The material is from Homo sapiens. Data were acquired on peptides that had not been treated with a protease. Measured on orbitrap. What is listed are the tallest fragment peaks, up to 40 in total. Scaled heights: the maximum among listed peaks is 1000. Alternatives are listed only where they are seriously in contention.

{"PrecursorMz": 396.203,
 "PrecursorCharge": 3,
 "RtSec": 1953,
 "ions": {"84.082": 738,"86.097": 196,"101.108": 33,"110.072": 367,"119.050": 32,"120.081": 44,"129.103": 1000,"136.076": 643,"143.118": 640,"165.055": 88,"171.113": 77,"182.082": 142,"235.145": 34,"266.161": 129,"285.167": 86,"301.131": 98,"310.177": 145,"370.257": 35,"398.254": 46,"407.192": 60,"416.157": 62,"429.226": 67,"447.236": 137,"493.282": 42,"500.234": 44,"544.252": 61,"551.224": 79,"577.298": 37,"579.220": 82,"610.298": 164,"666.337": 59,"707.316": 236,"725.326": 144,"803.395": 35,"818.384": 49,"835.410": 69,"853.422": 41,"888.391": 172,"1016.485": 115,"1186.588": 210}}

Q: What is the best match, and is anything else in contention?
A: {"AVKYDYHKY": "99%"}

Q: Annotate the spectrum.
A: immonium K-NH3 84.08, immonium Y 136.08, a2 143.12, immonium H 110.07, y5-H2O 707.32, p 1186.59, y6 888.39, y4 610.30, y2 310.18, y5 725.33, y1 182.08, y3 447.24, int(HK) 266.16, y7 1016.49, int(YH) 301.13, int(YDYH) 579.22, b2 171.11, y3-H2O 429.23, int(DYH) 416.16, int(DYHK) 544.25, int(KYD) 407.19, y7-NH3++ 500.23, b5 577.30, immonium K 101.11

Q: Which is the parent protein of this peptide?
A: Endoribonuclease Dicer (DICER1, Q9UPY3), residues 1749 to 1757.

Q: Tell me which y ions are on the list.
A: y1, y2, y3, y4, y5, y6 and y7.

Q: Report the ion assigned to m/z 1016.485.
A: That's y7 at m/z 1016.485, in other words the last 7 residues (KYDYHKY), charge 1+.

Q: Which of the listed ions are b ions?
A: b2 and b5.